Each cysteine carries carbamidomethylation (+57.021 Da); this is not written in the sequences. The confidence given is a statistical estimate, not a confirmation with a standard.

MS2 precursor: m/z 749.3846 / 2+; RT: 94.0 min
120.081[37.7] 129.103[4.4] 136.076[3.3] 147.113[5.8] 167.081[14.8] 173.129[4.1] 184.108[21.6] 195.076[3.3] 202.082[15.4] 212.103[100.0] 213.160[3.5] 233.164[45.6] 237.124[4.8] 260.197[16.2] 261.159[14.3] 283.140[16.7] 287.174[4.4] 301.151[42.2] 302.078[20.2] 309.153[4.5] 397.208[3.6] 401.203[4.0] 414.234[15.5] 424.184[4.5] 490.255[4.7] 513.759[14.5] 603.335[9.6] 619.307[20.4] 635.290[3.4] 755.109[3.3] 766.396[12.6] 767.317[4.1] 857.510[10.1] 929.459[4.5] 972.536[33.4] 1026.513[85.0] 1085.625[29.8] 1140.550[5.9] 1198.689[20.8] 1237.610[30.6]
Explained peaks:
  147.113 y1 +K
  260.197 y2 +L
  490.255 y4 +DD
  603.335 y5 +I
  766.396 y6 +Y
  929.459 y7 +Y
  1026.513 y8 +P
  513.759 y8++
  1140.550 y9 +N
  1237.610 y10 +P
  619.307 y10++
  261.159 b2 +FL
  129.103 y1-H2O
  233.164 a2
  184.108 internal PN-CO
  212.103 internal PN
  309.153 internal PNP
  424.184 internal PYY
  120.081 imm. F
  136.076 imm. Y
Top hit: FLPNPYYIDDLK (confidence 99%)
Mass error: -0.3 ppm
Explained intensity: 63%
Backbone bonds with an ion: 9 of 11
Organism: Liquorilactobacillus hordei
Observed mass: 1496.755 Da

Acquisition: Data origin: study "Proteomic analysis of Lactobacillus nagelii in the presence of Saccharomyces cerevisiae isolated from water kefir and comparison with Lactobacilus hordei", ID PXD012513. Protease for the digest: trypsin. For these measurements the instrument was Q Exactive HF and fragmentation was done by HCD.